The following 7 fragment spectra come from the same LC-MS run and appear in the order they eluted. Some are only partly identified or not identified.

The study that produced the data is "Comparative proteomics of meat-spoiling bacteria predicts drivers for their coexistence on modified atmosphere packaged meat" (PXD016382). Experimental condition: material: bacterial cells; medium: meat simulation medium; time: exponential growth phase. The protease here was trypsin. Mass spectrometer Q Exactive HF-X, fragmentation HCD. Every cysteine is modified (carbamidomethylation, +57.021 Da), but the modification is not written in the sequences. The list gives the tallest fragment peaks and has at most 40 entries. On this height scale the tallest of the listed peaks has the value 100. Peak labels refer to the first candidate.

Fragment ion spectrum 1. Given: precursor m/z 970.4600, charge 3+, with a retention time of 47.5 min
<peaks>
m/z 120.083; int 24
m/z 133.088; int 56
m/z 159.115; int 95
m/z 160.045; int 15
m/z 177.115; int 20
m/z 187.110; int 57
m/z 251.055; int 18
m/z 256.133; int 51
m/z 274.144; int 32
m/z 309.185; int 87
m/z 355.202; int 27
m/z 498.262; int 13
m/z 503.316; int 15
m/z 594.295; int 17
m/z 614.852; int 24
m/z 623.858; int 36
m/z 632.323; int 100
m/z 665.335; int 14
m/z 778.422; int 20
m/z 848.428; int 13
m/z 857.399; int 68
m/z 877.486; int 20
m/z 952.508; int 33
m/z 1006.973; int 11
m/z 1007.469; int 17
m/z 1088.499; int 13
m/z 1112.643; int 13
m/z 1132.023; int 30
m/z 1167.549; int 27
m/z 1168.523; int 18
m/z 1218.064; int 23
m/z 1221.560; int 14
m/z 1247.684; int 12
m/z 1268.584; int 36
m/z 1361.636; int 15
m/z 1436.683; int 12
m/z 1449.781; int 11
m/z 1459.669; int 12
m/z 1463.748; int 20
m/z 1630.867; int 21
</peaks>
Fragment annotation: 159.115 is a2, 187.110 is b2, 256.133 is b3-H2O, 274.144 is b3, 355.202 is b4-H2O, 498.262 is y4, 1006.973 is y17^2, 1007.469 is y17^2 13C, 1088.499 is y18^2, 1132.023 is y19^2, 1167.549 is y20^2, 1218.064 is y21^2, 1221.560 is y11, 1268.584 is y22^2, 1361.636 is y24^2, 1459.669 is y13
Plausible peptides:
1) SVSVTTASYYNYITHGNNSTSYTYSK picked at isotope +1 (90%)
Modifications: none

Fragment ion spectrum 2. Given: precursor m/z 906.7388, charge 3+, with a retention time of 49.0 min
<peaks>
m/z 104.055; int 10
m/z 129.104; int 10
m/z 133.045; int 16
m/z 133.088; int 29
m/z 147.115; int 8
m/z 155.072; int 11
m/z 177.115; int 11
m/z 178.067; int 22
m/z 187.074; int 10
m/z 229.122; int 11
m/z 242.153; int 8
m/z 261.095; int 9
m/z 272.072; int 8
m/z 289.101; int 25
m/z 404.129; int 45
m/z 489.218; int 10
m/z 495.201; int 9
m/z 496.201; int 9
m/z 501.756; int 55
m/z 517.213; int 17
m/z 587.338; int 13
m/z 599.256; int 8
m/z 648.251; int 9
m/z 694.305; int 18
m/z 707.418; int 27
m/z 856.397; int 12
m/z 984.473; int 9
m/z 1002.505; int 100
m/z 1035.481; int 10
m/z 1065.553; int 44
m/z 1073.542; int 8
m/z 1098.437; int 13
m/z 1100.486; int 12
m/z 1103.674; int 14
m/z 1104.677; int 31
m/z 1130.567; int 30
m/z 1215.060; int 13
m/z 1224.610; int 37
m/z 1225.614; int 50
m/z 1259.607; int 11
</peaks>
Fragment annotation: 104.055 is imm(M), 129.104 is y1-H2O, 133.045 is a1, 147.115 is y1, 187.074 is int. GE, 229.122 is int. DI, 261.095 is int. EM, 272.072 is b2-NH3, 289.101 is b2, 404.129 is b3, 489.218 is a4, 501.756 is y9^2, 517.213 is b4, 648.251 is b5, 1002.505 is y9, 1073.542 is y10, 1098.437 is b9, 1130.567 is y11, 1259.607 is y12
Plausible peptides:
1) CQDIMTYGEVEMEGAPPMDEASKK picked at isotope +2 (90%)
Modifications: only the fixed ones

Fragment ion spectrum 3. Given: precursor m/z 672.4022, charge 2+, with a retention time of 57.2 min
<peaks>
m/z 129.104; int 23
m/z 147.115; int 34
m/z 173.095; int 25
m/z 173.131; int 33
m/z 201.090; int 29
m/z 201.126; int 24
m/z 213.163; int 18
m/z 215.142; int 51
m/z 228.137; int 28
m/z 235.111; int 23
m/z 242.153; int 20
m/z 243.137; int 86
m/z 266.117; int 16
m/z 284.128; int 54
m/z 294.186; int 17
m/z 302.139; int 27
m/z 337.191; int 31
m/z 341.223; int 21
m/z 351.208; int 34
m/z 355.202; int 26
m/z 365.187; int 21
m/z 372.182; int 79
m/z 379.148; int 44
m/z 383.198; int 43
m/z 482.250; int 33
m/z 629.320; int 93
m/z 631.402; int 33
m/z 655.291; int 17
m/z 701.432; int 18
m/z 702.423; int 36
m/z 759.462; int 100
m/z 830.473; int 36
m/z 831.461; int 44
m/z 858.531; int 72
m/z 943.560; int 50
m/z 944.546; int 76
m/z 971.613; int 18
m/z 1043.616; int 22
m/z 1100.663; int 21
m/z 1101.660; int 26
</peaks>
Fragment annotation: 215.142 is a2, 228.137 is int. VGA, 243.137 is b2, 341.223 is int. IVGA, 372.182 is b3, 631.402 is y5, 759.462 is y7, 858.531 is y8, 971.613 is y9, 1100.663 is y10, 1101.660 is y10 13C
Plausible peptides:
1) LEEIVGAPLFVR picked at isotope +1 (99%)
Modifications: none

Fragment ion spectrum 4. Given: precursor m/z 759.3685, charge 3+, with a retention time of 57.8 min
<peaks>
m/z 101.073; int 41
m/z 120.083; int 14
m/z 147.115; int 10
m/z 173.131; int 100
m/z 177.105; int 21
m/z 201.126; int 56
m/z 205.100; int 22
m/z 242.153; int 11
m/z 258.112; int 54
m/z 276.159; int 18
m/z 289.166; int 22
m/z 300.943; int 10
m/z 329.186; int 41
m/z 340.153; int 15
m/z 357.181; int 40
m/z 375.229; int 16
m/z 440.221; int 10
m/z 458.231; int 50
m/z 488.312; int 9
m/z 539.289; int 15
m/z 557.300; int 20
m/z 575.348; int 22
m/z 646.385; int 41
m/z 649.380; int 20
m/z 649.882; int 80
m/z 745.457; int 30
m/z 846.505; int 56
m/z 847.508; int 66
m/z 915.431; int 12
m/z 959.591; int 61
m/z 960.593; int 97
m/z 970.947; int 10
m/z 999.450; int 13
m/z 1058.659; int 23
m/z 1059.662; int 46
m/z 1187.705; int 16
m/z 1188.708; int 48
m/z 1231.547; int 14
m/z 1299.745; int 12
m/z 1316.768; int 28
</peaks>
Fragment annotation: 101.073 is imm(Q), 120.083 is imm(F), 177.105 is a2, 205.100 is b2, 289.166 is y2, 915.431 is y16^2, 970.947 is y17-NH3^2, 999.450 is y8, 1231.547 is y10
Plausible peptides:
1) GFLQDGVDIVTMGNHTWDNR picked at isotope +1 (80%)
2) anything else (20%)

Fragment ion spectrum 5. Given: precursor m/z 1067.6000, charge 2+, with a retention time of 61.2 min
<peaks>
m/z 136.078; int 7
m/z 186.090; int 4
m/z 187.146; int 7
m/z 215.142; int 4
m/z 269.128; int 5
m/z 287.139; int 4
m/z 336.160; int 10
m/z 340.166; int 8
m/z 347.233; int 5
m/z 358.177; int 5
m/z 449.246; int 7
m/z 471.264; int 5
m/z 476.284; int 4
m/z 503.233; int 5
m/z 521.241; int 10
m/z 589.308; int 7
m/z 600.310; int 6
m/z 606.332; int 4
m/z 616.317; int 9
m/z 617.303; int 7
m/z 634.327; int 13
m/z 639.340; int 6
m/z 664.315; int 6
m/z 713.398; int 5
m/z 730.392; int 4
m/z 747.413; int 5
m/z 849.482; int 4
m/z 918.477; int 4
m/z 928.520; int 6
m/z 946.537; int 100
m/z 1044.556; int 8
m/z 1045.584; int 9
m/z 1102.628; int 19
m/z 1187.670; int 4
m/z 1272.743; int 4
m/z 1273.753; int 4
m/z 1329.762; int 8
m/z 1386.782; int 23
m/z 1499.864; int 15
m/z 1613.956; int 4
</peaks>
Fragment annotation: 136.078 is imm(Y), 186.090 is b2, 269.128 is b3-H2O, 287.139 is b3, 336.160 is int. TAY, 340.166 is b4-H2O, 347.233 is y3, 358.177 is b4, 449.246 is int. TAYI, 471.264 is int. PPLY, 503.233 is b5-H2O, 521.241 is b5, 600.310 is int. PPLYE, 606.332 is a6, 616.317 is b6-H2O, 617.303 is b6-NH3, 634.327 is b6, 639.340 is y5, 713.398 is int. PPLYEL, 730.392 is b7-NH3, 747.413 is b7, 849.482 is y7, 918.477 is b10, 928.520 is y8-H2O, 946.537 is y8, 1102.628 is y10, 1272.743 is y12, 1273.753 is y12 13C, 1329.762 is y13, 1386.782 is y14, 1499.864 is y15
Plausible peptides:
1) GQTAYIIGGGIGVPPLYELSK picked at isotope +1 (99%)
Modifications: none

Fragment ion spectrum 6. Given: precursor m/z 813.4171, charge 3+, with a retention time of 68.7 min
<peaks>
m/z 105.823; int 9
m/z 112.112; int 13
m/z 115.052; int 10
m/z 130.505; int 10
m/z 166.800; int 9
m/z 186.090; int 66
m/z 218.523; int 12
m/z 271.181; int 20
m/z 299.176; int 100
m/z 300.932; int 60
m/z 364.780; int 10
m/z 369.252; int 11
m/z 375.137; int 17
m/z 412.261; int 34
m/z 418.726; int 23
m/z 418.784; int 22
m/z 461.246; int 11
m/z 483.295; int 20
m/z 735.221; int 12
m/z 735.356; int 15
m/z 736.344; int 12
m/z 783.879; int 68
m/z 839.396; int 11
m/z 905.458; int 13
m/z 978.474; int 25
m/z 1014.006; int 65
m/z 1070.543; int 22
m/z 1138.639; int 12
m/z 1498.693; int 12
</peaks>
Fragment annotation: 115.052 is b1, 186.090 is b2, 271.181 is a3, 299.176 is b3, 369.252 is int. ALIA, 412.261 is b4, 461.246 is int. AFLE, 483.295 is b5, 735.356 is y12^2, 783.879 is y13^2, 839.396 is y14-H2O^2, 978.474 is y16^2, 1014.006 is y17^2, 1070.543 is y9
Plausible peptides:
1) (carb)-AALIAFLEPHFDELSHDSQVR (40%)
2) anything else (60%)

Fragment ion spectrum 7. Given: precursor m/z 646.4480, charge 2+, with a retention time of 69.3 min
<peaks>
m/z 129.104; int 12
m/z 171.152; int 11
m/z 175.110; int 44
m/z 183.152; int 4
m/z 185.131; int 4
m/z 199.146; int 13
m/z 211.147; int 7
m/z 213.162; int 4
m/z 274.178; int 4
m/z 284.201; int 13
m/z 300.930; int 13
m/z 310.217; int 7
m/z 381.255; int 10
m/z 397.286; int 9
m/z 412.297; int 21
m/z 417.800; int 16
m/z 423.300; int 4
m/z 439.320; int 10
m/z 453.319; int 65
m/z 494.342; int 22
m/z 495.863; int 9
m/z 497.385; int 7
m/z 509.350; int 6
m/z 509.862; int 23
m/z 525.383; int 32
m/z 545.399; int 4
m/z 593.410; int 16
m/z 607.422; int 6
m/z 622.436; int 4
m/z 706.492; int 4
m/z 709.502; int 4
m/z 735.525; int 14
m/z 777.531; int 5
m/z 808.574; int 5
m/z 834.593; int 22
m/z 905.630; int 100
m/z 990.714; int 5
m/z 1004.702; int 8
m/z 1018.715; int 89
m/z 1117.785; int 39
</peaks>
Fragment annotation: 171.152 is int. VV-CO, 175.110 is y2, 183.152 is int. IP-CO, 185.131 is int. AL, 199.146 is int. VV, 211.147 is int. IP, 213.162 is int. LV, 274.178 is y3, 284.201 is int. LGL, 310.217 is int. PLV, 381.255 is int. GLIP, 397.286 is int. LGLI, 412.297 is b4, 417.800 is b8^2, 423.300 is int. IPLV, 453.319 is b9^2, 494.342 is int. PLVAL, 497.385 is a5, 509.862 is b10^2, 525.383 is b5, 593.410 is int. PLVALV, 622.436 is b6, 735.525 is b7, 834.593 is b8, 905.630 is b9, 990.714 is a10, 1018.715 is b10, 1117.785 is b11
Plausible peptides:
1) KLGLIPLVALVVG (99%)
Modifications: none